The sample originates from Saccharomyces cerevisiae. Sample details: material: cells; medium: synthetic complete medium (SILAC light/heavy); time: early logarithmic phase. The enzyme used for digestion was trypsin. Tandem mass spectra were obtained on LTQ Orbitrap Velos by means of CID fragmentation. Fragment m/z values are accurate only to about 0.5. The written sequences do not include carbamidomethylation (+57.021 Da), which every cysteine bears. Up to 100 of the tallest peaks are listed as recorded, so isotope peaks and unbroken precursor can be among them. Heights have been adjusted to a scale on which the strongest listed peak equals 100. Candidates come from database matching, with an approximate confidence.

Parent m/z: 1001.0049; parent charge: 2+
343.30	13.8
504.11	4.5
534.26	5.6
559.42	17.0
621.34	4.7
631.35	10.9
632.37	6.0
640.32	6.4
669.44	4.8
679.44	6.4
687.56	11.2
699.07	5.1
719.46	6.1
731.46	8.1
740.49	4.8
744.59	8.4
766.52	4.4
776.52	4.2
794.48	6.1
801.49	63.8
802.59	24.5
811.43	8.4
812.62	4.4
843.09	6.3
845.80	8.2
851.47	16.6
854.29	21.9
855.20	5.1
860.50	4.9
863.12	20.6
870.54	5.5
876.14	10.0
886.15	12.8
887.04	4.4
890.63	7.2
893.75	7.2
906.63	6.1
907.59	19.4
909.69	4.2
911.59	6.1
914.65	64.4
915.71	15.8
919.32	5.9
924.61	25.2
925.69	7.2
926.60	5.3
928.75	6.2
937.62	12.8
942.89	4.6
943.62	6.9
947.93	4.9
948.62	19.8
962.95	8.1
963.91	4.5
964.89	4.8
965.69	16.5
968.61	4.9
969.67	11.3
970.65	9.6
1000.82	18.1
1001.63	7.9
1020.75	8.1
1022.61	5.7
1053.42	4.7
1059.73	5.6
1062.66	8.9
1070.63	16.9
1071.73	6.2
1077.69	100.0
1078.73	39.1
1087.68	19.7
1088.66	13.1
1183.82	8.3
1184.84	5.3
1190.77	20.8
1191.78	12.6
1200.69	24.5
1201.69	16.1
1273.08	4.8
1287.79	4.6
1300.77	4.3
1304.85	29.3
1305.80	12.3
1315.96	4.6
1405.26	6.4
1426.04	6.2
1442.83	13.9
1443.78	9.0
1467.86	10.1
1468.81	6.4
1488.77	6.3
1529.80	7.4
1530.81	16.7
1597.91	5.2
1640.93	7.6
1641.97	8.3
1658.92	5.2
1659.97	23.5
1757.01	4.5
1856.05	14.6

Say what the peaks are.
343.30 is y3 +PVK, 559.42 is y5 +SE, 687.56 is y6 +Q, 801.49 is y7 +N, 914.65 is y8 +I, 1077.69 is y9 +Y, 1190.77 is y10 +L, 1304.85 is y11 +N, 1467.86 is y12 +Y, 863.12 is y14^2 +QE, 534.26 is b4, 811.43 is b6 +YN, 924.61 is b7 +L, 1087.68 is b8 +Y, 1200.69 is b9 +I, 1442.83 is b11 +NQ, 1529.80 is b12 +S, 1658.92 is b13 +E, 1287.79 is y11-NH3, 854.29 is y14-H2O^2, 679.44 is b5-H2O, 794.48 is b6-NH3, 906.63 is b7-H2O, 907.59 is b7-NH3, 1070.63 is b8-NH3, 1640.93 is b13-H2O, 802.59 is y7+i, 812.62 is b6+i, 915.71 is y8+i, 925.69 is b7+i, 1071.73 is b8-NH3+i, 1078.73 is y9+i, 1088.66 is b8+i, 1191.78 is y10+i, 1201.69 is b9+i, 1305.80 is y11+i, 1443.78 is b11+i, 1468.81 is y12+i, 1641.97 is b13-H2O+i

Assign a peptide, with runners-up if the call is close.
{"YIQEYNLYINQSEPVK": 0.99}

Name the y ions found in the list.
y3, y5, y6, y7, y8, y9, y10, y11, y12 and y14.

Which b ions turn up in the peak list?
b4, b6, b7, b8, b9, b11, b12 and b13.

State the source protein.
Nicotinamide/nicotinic acid mononucleotide adenylyltransferase 2 (NMA2, P53204), residues 373 to 388.